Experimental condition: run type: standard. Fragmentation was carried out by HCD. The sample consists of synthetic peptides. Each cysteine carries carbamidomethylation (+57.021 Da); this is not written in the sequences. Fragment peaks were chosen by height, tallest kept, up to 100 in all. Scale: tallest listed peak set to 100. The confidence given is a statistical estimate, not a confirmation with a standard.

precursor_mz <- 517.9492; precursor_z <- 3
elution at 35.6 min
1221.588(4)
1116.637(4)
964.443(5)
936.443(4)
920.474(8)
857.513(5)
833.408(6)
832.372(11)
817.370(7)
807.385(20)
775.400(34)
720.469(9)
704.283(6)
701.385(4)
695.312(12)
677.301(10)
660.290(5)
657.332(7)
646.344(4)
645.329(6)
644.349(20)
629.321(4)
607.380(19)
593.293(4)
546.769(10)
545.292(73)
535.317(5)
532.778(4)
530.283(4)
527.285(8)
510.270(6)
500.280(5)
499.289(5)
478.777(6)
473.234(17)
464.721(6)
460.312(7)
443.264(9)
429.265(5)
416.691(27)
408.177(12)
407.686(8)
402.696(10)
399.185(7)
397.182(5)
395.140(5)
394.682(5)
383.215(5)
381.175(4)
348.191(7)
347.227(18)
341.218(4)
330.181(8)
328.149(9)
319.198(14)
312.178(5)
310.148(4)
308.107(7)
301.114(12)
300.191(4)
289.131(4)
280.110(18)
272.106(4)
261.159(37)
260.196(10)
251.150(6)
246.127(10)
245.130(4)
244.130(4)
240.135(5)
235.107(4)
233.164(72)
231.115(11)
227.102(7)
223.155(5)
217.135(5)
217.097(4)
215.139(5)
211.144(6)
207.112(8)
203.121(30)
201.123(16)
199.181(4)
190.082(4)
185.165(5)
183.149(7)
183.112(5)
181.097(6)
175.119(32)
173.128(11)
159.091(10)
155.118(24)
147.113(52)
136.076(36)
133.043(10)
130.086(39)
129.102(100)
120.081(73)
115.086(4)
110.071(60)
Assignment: KCFSATHIFISIK (confidence 99%)
PTMs: only the fixed ones; Mass error: -1.4 ppm; Share of listed intensity explained: 42%; Measured neutral mass: 1550.826 Da
Fragment annotation: {"110.071": "Imm-H", "120.081": "Imm-F", "129.102": "y1-H2O", "130.086": "y1-NH3", "133.043": "Imm-C(cam)", "147.113": "y1", "260.196": "y2", "272.106": "b2-NH3", "289.131": "b2", "310.148": "internal-ATH", "330.181": "internal-FIS-H2O", "347.227": "y3", "348.191": "internal-FIS", "395.140": "internal-CFS", "397.182": "internal-SATH", "407.686": "b7-H2O 2+", "408.177": "b7-NH3 2+", "416.691": "b7 2+", "429.265": "y7 2+", "460.312": "y4", "464.721": "b8-NH3 2+", "473.234": "b8 2+", "546.769": "b9 2+", "607.380": "y5", "677.301": "b6-H2O", "695.312": "b6", "720.469": "y6", "832.372": "b7", "857.513": "y7", "1116.637": "y10"}